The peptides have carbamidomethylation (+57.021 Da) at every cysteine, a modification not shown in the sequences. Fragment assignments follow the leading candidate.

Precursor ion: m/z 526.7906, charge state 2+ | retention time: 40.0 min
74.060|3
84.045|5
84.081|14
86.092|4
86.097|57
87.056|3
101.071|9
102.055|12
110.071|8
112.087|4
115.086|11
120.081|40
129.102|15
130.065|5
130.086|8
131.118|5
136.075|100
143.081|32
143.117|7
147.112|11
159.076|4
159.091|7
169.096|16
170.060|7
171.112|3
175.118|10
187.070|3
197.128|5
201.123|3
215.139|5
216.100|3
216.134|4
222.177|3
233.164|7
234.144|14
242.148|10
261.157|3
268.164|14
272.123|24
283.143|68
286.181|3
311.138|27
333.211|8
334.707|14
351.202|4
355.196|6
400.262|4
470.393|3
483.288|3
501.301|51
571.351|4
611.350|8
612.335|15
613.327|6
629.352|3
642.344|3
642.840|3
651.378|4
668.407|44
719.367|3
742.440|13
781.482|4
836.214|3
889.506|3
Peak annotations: y1 (147.11), y2 (234.14), y3 (333.21), y5 (501.30), y6 (629.35), y7 (742.44), y8 (889.51), b2 (311.14), y1-H2O (129.10), y1-NH3 (130.09), y2-H2O (216.13), y5-H2O (483.29), y5-H2O++ (242.15), y6-H2O (611.35), y6-NH3 (612.34), a2 (283.14), int AV-CO (143.12), int PA (169.10), int AV (171.11), int FI-CO (233.16), int FI (261.16), int PAV (268.16), int PAVS (355.20), immonium Q-NH3 (84.05), immonium K-NH3 (84.08), immonium L/I (86.10), immonium Q (101.07), immonium F (120.08), immonium Y (136.08)
Shortlist: {"YFIQPAVSK": "firm"}
Formula: C51H77N11O13
Calculated monoisotopic mass: 1051.5702 Da
Matched intensity: 68%
Cleavages seen: 7 of 8
Source protein: Uncharacterized protein (NITMOv2_1321, A0A0K2GA47)
Order not fixed by the main ion series: P5-A6

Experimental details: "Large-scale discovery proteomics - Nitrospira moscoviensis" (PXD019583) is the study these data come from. The sample was prepared from Nitrospira moscoviensis. The digesting enzyme was trypsin. MS instrument: Q Exactive.